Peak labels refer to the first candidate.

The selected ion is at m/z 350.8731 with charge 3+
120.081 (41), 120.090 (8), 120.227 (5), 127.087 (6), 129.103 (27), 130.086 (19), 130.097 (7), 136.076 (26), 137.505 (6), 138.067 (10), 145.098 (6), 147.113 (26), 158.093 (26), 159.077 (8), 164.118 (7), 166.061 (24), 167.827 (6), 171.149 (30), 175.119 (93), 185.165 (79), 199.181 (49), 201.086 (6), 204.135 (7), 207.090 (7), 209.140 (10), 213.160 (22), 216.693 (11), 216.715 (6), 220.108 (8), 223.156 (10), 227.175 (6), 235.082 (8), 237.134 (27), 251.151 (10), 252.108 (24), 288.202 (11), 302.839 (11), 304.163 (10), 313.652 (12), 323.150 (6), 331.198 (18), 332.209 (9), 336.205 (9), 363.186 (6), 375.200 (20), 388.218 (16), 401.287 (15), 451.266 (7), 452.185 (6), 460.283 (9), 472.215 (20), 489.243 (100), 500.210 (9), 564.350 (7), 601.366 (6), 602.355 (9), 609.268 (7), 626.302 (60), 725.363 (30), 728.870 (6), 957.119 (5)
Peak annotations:
489.243: y4
175.119: y1
185.165: internal LV-CO
626.302: y5
199.181: a2
725.363: y6
237.134: internal VH
158.093: y1-NH3
252.108: internal HN
213.160: internal LV
472.215: y4-NH3
375.200: y3
313.652: y5²⁺
304.163: y2
209.140: internal VH-CO
336.205: internal VVH
609.268: y5-NH3
201.086: internal AE
227.175: b2
363.186: y6²⁺
What it could be:
1. LLVVHNAER, near certain
Formula: C46H79N15O13; Explained intensity: 56%; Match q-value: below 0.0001; From protein: LPS-assembly lipoprotein LptE (rlpB, B4EV13); Organism: Proteus mirabilis; Measured neutral mass: 1049.597 Da

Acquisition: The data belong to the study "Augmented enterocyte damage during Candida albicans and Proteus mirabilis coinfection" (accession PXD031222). Species listed for the study: Candida albicans and Proteus mirabilis HI4320. Conditions of this sample: strain: HI4320; medium: KBM cell culture medium; treatment: none (unconditioned medium); time: 5 h. Protease used: trypsin. The spectra were recorded on Q Exactive HF.